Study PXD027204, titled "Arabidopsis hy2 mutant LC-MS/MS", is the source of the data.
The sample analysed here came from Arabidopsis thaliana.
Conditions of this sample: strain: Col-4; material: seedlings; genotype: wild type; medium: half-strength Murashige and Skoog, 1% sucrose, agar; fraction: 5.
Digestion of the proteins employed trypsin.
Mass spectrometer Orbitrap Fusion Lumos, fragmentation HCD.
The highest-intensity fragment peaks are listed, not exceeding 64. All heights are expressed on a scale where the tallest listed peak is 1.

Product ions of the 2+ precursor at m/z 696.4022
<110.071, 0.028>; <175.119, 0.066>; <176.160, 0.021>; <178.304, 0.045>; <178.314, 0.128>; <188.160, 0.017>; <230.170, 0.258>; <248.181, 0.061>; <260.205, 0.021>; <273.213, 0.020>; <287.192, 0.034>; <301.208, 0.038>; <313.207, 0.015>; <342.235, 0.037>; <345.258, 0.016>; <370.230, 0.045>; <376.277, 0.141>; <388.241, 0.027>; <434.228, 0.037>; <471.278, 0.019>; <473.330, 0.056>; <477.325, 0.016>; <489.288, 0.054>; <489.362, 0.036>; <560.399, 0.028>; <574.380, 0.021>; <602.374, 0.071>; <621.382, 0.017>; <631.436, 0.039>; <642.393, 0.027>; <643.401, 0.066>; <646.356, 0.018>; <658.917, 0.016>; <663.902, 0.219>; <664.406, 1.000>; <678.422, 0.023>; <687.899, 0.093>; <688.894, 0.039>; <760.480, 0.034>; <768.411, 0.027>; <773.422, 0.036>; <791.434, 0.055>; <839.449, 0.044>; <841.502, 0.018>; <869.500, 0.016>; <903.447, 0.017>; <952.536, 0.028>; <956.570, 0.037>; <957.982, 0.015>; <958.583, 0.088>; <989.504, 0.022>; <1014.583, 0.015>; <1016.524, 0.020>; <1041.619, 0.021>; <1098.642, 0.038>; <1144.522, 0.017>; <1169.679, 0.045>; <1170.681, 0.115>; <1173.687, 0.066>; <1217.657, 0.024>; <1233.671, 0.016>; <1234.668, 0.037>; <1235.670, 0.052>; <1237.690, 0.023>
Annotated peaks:
y1: 376.277
y2: 489.362
y3: 560.399
y4: 631.436
y5: 760.480
y7: 958.583
b1: 287.192
b2: 434.228
b7: 903.447
b8: 1016.524
y7-NH3^2: 471.278
y8-CH4SO: 1041.619
b2-CH4SO: 370.230
b6-CH4SO: 768.411
b7-CH4SO: 839.449
b8-CH4SO: 952.536
prec-CH4SO^2: 664.406
cleaved tag: 230.170
Proposed peptide: [TMT6plex]-GM[Oxidation]PTEAALK[TMT6plex], 99%
Molecular formula: C55[13C]8H108N12[15N]2O18S | Error: +0.2 ppm | Intensity explained: 50% | Bond coverage: 7 of 8